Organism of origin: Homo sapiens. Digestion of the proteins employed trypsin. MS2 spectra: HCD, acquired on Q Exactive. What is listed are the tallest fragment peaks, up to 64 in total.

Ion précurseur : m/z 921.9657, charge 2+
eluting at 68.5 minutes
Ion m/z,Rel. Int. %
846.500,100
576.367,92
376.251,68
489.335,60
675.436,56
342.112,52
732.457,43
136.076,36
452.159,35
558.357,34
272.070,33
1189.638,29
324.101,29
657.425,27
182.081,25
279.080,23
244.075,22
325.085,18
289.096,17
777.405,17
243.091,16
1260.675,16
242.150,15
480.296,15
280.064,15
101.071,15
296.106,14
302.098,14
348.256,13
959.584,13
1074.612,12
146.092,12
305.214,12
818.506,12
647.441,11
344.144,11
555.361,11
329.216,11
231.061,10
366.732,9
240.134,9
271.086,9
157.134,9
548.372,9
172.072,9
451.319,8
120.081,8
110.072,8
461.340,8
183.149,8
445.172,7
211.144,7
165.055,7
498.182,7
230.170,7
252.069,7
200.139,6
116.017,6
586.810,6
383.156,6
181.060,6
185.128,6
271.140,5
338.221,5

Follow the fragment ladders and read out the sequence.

The precursor is at m/z 921.9657, its charge is 2+, and its neutral mass is 1841.917 Da.

b ions read from the N-terminal end; the starting point is a proton (1.007):
b1 376.251: +375.244 = A with the terminal +304.21
b2 489.335: +113.084 = L/I
b3 576.367: +87.032 = S
b4 675.436: +99.069 = V
b5 732.457: +57.021 = G
b6 846.500: +114.043 = N
b7 959.584: +113.084 = L/I
b8 1074.612: +115.028 = D
b9 1189.638: +115.026 = D
b10 1260.675: +71.037 = A
Remaining mass between the last b ion and MH+ - H2O: 564.24 = an unresolved gap

Reading, N- to C-terminus: [TMTpro]-ALSVGNLDDA<gap 564.24> (unresolved stretches are given as masses). Mass does not tell L from I, so L stands for either.

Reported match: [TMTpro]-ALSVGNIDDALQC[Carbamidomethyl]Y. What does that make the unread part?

LQC[Carbamidomethyl]Y weighs 564.237, for the gap of 564.24.
The whole peptide comes to 1841.915 Da, against 1841.917 measured.

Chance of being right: 99%
Marked peaks: {"101.07": "Imm-Q", "136.08": "Imm-Y", "157.13": "AL-CO internal", "172.07": "GN internal", "182.08": "y1", "185.13": "AL internal", "231.06": "DD internal", "242.15": "LQ internal", "271.14": "VGN internal", "289.10": "QC[Carbamidomethyl] internal", "302.10": "DDA internal", "305.21": "tag ion", "324.10": "y2-H2O", "342.11": "y2", "344.14": "IDD internal", "348.26": "a1", "376.25": "b1", "452.16": "y3-H2O", "461.34": "a2", "489.34": "b2", "548.37": "a3", "558.36": "b3-H2O", "576.37": "b3", "647.44": "a4", "657.43": "b4-H2O", "675.44": "b4", "732.46": "b5", "818.51": "a6", "846.50": "b6", "959.58": "b7", "1074.61": "b8", "1189.64": "b9", "1260.68": "b10"}